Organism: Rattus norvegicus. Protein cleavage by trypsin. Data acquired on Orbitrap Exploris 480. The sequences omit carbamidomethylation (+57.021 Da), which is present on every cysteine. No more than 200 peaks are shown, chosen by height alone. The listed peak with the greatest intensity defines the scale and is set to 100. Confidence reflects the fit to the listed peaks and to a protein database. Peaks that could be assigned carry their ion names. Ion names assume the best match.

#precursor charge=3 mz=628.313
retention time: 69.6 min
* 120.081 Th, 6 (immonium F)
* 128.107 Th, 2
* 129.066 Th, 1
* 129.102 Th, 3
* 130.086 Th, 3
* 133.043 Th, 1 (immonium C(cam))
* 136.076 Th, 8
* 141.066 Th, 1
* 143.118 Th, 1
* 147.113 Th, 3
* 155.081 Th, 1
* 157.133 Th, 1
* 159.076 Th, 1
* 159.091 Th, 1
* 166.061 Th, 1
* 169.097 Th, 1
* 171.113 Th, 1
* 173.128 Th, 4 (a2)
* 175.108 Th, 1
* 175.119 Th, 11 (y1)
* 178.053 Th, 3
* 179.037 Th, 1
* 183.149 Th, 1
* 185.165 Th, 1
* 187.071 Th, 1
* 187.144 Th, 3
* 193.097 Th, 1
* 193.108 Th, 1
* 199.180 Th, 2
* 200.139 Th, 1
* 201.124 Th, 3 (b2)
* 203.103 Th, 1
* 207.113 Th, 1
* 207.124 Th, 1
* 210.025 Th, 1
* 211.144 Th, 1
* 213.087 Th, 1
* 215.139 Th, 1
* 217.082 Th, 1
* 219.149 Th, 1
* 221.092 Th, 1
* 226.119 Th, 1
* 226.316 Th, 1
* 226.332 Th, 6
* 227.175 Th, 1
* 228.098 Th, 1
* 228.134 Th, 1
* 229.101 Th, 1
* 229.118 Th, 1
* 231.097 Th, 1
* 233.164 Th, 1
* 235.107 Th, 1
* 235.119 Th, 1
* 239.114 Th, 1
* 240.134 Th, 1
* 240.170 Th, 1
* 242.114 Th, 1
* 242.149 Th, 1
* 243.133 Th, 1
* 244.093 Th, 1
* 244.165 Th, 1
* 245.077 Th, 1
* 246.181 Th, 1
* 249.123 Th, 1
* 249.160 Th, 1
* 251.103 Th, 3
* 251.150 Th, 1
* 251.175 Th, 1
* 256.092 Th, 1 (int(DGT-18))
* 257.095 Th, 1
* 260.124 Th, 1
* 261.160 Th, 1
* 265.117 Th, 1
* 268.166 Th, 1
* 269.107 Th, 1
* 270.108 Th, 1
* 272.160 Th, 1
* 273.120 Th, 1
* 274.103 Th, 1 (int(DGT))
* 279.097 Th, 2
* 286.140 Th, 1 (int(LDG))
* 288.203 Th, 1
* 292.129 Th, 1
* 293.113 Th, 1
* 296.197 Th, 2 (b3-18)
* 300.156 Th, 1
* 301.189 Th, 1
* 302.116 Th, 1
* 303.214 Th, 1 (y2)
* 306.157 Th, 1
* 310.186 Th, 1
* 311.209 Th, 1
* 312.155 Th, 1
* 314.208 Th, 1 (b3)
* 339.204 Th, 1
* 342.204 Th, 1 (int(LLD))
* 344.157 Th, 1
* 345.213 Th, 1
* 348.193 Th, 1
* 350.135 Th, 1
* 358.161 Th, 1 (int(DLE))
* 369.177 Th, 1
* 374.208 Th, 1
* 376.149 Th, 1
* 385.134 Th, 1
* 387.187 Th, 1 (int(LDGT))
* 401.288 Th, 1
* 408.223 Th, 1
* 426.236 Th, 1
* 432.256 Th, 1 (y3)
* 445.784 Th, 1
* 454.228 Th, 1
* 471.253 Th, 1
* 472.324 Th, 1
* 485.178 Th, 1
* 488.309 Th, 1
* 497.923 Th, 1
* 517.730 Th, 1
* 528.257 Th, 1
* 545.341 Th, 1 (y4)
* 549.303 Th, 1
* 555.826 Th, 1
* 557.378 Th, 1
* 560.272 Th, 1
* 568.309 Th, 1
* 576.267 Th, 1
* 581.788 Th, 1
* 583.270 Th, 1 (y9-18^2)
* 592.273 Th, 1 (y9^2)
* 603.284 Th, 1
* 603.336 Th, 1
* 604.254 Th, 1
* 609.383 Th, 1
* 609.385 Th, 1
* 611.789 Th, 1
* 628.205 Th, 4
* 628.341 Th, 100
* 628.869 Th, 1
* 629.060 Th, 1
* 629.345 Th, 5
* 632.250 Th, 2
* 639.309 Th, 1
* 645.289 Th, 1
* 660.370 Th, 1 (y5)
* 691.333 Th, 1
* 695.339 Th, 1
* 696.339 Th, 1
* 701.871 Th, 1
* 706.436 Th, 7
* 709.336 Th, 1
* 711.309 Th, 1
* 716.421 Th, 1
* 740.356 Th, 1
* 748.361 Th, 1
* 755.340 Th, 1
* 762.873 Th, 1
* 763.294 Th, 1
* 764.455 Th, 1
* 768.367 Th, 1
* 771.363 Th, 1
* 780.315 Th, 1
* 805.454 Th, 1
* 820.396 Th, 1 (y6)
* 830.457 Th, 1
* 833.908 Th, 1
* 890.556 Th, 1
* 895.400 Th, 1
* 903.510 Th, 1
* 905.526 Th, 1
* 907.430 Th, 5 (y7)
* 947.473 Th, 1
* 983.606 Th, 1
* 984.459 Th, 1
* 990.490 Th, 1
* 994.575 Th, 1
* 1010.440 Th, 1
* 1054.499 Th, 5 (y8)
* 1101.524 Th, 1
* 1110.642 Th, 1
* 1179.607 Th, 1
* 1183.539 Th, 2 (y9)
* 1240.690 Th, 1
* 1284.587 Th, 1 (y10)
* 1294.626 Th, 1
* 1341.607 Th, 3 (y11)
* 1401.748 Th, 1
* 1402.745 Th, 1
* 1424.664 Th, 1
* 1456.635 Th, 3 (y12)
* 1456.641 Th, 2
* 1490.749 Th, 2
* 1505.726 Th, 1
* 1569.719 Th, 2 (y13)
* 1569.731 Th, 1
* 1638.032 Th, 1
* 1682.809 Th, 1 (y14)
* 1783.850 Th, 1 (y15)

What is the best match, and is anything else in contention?
VTLLDGTEFSCDLEKR (firm)
Looks chimeric with: HMSEFMQCNLDELVK, charge 3, m/z 627.62; its peaks: 147.113 (y1); 246.181 (y2); 269.107 (b2); 485.178 (b4); 488.309 (y4); 603.336 (y5); 632.250 (b5); 716.421 (y6); 763.294 (b6); 830.457 (y7); 990.490 (y8)